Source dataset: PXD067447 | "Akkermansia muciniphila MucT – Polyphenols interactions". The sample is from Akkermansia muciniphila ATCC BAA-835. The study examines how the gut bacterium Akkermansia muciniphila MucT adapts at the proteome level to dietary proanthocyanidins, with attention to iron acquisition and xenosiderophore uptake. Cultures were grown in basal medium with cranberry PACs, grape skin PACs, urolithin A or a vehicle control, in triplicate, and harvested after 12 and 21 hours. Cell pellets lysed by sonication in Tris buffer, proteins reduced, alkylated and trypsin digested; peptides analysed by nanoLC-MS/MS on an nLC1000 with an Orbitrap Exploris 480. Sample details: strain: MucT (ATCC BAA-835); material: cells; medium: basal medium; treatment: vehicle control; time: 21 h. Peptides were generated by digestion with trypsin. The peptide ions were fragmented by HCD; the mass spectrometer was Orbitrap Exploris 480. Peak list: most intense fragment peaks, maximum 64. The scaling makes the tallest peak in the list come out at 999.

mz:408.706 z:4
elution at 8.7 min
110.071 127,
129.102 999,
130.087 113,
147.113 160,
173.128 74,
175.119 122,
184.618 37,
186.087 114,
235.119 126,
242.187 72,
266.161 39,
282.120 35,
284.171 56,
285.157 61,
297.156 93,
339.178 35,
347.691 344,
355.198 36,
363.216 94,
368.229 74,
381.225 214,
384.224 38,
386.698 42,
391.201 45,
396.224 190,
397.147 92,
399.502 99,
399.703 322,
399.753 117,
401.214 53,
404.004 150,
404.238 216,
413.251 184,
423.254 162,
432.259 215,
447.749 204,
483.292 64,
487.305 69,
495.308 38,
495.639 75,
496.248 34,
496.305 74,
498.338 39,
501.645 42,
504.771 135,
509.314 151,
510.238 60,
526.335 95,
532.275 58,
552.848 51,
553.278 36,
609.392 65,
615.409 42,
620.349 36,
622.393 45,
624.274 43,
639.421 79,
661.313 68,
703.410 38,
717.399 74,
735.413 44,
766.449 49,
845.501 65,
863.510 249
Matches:
* SGHDLNNSIHRPER [firm]
Modifications: none
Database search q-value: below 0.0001
Protein: Methanolan biosynthesis EpsI domain-containing protein (Amuc_1469, B2UL18)
Observed mass: 1630.795 Da
Explained peaks:
110.071 127 "imm. H",
129.102 999 "?",
130.087 113 "?",
147.113 160 "?",
173.128 74 "?",
175.119 122 "y1",
184.618 37 "?",
186.087 114 "?",
235.119 126 "?",
242.187 72 "?",
266.161 39 "?",
282.120 35 "b3",
284.171 56 "?",
285.157 61 "?",
297.156 93 "?",
339.178 35 "y5-NH3²⁺",
347.691 344 "y5²⁺",
355.198 36 "?",
363.216 94 "?",
368.229 74 "?",
381.225 214 "?",
384.224 38 "?",
386.698 42 "?",
391.201 45 "?",
396.224 190 "?",
397.147 92 "b4",
399.502 99 "?",
399.703 322 "?",
399.753 117 "?",
401.214 53 "y3",
404.004 150 "?",
404.238 216 "?",
413.251 184 "?",
423.254 162 "?",
432.259 215 "?",
447.749 204 "y7²⁺",
483.292 64 "?",
487.305 69 "?",
495.308 38 "?",
495.639 75 "?",
496.248 34 "?",
496.305 74 "?",
498.338 39 "?",
501.645 42 "?",
504.771 135 "y8²⁺",
509.314 151 "?",
510.238 60 "?",
526.335 95 "?",
532.275 58 "?",
552.848 51 "?",
553.278 36 "y9-NH3²⁺",
609.392 65 "?",
615.409 42 "?",
620.349 36 "?",
622.393 45 "?",
624.274 43 "b6",
639.421 79 "?",
661.313 68 "?",
703.410 38 "?",
717.399 74 "?",
735.413 44 "?",
766.449 49 "?",
845.501 65 "?",
863.510 249 "?"